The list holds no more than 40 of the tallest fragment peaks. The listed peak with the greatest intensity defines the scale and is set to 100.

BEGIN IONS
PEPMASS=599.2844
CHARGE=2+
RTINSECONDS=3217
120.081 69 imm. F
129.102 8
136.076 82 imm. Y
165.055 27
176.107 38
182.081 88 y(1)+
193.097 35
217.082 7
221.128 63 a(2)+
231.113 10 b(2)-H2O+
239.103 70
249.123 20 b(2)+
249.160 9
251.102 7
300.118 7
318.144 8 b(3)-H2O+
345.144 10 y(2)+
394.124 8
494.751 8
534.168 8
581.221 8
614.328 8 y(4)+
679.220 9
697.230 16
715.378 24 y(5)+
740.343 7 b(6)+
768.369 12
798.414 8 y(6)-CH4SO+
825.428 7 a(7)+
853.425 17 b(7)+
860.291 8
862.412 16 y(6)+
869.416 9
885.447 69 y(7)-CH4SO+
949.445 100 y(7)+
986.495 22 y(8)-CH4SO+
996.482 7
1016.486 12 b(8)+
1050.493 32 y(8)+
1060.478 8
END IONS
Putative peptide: FTSM(ox)TRLYY (very strong)
Mods: oxidation on M4
Molecular formula: C55H80N12O16S
Bond coverage: 8 of 8
Source protein: Ras-related protein Rab-7L1 (RAB29, O14966)
Location: 70-78
Protein's organism: Homo sapiens
Precursor neutral mass: 1196.554 Da
Order not fixed by the main ion series: none

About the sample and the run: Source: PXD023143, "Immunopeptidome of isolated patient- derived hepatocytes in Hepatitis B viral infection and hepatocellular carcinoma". Origin (species): Homo sapiens. Data were acquired on peptides that had not been treated with a protease. Fragmentation was carried out by HCD, with Orbitrap Fusion Lumos as the instrument.